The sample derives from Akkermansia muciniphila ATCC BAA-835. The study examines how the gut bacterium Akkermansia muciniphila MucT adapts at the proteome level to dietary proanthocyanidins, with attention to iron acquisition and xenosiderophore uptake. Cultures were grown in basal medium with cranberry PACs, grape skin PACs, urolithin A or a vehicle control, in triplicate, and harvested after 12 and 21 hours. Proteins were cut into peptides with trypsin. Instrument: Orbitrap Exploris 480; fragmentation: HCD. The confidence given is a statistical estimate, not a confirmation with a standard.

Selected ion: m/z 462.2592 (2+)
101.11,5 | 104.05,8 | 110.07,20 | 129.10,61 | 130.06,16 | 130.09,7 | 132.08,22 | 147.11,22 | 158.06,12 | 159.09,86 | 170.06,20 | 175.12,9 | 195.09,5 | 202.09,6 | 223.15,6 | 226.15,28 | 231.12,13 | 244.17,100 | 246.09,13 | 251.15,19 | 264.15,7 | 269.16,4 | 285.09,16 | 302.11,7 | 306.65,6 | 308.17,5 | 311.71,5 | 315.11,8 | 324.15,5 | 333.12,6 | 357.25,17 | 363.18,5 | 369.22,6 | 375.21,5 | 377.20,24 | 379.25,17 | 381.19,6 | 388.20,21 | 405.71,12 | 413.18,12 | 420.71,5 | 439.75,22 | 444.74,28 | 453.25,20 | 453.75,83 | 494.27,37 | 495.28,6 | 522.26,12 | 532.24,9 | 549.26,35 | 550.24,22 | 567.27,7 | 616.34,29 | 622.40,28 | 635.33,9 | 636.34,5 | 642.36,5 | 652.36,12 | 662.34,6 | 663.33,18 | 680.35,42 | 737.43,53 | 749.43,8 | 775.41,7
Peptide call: WDKHLPK - almost certain
PTMs: none; Formula: C44H66N12O10; Calculated mass: 922.5025 Da; Protein: NADH-quinone oxidoreductase subunit I (nuoI, B2ULY5); Residues: 63-69; Residues the ladder does not order: K3-H4
Explained peaks:
101.11 → imm(K)
110.07 → imm(H)
129.10 → y1-H2O
130.09 → y1-NH3
147.11 → y1
159.09 → imm(W)
223.15 → internal HL-CO
226.15 → y2-H2O
244.17 → y2
251.15 → internal HL
302.11 → b2
311.71 → y5^2+
357.25 → y3
369.22 → y6^2+
379.25 → internal KHL
381.19 → internal DKH
413.18 → b3-NH3
453.25 → p-H2O^2+
453.75 → p-NH3^2+
494.27 → internal DKHL
549.26 → b4-H2O
550.24 → b4-NH3
567.27 → b4
622.40 → y5
652.36 → a5
662.34 → b5-H2O
663.33 → b5-NH3
680.35 → b5
737.43 → y6